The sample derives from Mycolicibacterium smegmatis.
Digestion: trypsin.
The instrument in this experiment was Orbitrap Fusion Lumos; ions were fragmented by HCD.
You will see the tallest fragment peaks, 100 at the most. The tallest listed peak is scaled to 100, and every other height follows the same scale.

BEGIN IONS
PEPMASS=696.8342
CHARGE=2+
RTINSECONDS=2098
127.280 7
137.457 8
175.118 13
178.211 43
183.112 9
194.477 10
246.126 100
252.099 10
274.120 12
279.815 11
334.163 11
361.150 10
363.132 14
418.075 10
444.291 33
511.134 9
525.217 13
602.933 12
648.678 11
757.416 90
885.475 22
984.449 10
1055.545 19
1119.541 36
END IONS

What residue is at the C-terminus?
That is arginine (R).

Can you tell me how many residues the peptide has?
Residue count: 12.

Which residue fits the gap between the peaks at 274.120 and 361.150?
Taking the difference yields 87.030, in agreement with serine (S), residue mass 87.032.

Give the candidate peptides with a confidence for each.
C(cam)ISM(ox)QPTDGLVR, high

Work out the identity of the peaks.
y1: 175.118
a2: 246.126
b2: 274.120
b3: 361.150
int(SM(ox)Q): 363.132
y4: 444.291
y7: 757.416
y8: 885.475
y10-64: 1055.545
y10: 1119.541

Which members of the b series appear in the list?
b2 and b3.

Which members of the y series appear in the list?
y1, y4, y7, y8 and y10.

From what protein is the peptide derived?
ATP synthase subunit beta (atpD, A0R200), residues 64 to 75.

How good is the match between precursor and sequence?
With a calculated m/z of 696.8341, the error comes to +0.1 ppm.